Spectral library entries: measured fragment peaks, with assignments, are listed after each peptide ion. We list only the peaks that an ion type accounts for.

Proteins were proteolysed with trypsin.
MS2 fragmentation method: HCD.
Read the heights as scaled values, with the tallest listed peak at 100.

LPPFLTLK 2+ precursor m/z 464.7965
120.081/4 [imm F],129.103/17 [y1-H2O],
130.087/15 [y1-NH3],147.113/24 [y1],
183.150/53 [a2],211.144/19 [b2],
215.138/4 [LT internal],217.135/15 [PF-CO internal],
245.129/30 [PF internal],260.196/8 [y2],
358.214/15 [PFL internal],359.727/19 [y6²⁺],
361.245/18 [y3],408.256/56 [y7²⁺],
427.270/4 [a4],455.267/7 [b4],
459.260/18 [PFLT internal],474.330/15 [y4],
556.314/9 [PPFLT internal],621.400/15 [y5],
669.397/4 [b6],700.441/6 [y6-H2O],
718.451/100 [y6],815.509/17 [y7]
Probability: 0.99

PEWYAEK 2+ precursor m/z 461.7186
129.103/64 [y1-H2O],130.087/52 [y1-NH3],
136.076/37 [imm Y],147.113/58 [y1],
159.092/29 [imm W],199.108/100 [a2],
201.088/8 [AE internal],207.113/7 [YA-CO internal],
227.103/72 [b2],235.108/14 [YA internal],
258.145/33 [y2-H2O],276.156/28 [y2],
288.134/11 [EW-CO internal],298.117/9 [EW-H2O internal],
316.130/25 [EW internal],322.156/27 [WY-CO internal],
347.193/59 [y3],350.150/21 [WY internal],
364.152/10 [YAE internal],413.183/25 [b3],
421.187/14 [WYA internal],479.193/14 [EWY internal],
510.257/45 [y4],548.252/9 [a4],
550.229/9 [EWYA internal],576.248/11 [b4],
696.336/46 [y5],807.369/11 [y6-H2O],
825.379/45 [y6]
Probability: 0.99